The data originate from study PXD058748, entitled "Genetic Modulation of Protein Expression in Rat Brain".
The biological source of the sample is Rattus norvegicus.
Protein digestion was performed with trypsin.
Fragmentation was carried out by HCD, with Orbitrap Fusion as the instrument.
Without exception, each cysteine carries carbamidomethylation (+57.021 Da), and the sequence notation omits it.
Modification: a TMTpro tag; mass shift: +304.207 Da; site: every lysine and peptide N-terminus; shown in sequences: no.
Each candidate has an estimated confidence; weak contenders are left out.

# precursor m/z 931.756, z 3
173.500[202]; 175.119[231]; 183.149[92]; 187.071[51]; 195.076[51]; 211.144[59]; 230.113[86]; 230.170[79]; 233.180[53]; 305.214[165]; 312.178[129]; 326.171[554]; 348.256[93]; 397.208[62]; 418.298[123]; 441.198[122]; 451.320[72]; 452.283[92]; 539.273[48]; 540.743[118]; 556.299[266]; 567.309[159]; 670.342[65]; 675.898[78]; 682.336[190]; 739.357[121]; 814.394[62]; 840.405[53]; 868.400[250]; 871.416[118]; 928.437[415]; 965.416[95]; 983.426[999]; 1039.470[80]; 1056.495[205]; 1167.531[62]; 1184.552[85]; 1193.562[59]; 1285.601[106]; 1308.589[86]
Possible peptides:
#1 FDDGEDPLDAETQQGGGSNPFHR 0.99
Elemental formula: C112[13C]7H174N32[15N]2O44
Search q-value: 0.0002
Protein match: DnaJ homolog subfamily C member 3 (Dnajc3, Q9R0T3)
Location: 458-480
Observed mass: 2792.246 Da
Residues whose order the peaks leave open: P7-L8, A10-E11, G17-S18, P20-F21
Peaks accounted for:
175.119 → y1
312.178 → y2
556.299 → y4
670.342 → y5
814.394 → y7
871.416 → y8
928.437 → y9
1056.495 → y10
1184.552 → y11
1285.601 → y12
452.283 → b1
567.309 → b2
682.336 → b3
739.357 → b4
868.400 → b5
983.426 → b6
1193.562 → b8
1308.589 → b9
539.273 → y4-NH3
1039.470 → y10-NH3
1167.531 → y11-NH3
965.416 → b6-H2O
840.405 → a5
183.149 → PL-CO internal
187.071 → GE internal
211.144 → PL internal
230.113 → TQ internal
326.171 → DPL internal
397.208 → PLDA internal
441.198 → DPLD internal
305.214 → tag ion